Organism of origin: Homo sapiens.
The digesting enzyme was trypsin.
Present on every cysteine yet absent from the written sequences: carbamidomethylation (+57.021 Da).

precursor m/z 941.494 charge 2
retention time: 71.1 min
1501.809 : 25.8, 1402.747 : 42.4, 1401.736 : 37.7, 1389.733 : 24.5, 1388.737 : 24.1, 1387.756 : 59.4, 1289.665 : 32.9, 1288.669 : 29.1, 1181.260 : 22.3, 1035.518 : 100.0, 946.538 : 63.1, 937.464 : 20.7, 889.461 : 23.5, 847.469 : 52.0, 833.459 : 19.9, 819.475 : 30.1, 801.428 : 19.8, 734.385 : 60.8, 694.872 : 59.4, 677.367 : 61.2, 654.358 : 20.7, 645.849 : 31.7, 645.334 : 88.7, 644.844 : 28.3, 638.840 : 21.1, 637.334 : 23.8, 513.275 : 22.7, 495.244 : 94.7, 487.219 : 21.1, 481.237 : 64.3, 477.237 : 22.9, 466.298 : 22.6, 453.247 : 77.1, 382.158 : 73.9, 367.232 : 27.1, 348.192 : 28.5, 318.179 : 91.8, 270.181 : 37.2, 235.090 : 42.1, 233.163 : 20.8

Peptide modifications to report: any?
None to report.

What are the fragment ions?
a_2 (233.163) | y_2 (235.090) | internal VGI (270.181) | b_3 (318.179) | internal LFS (348.192) | internal PVGI (367.232) | y_3 (382.158) | a_4 (453.247) | y_4-H2O (477.237) | b_4 (481.237) | y_4 (495.244) | b_6 (677.367) | b_7 (734.385) | a_8 (819.475) | b_8 (847.469) | b_9 (946.538) | y_10 (1035.518) | b_13 (1288.669) | b_13 isotope (1289.665) | b_14 (1387.756) | y_14 (1401.736) | y_14 isotope (1402.747)

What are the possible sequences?
IFGYPVGIVGNNGVLFSE, very high, 99%

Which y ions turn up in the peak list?
y2, y3, y4, y10 and y14.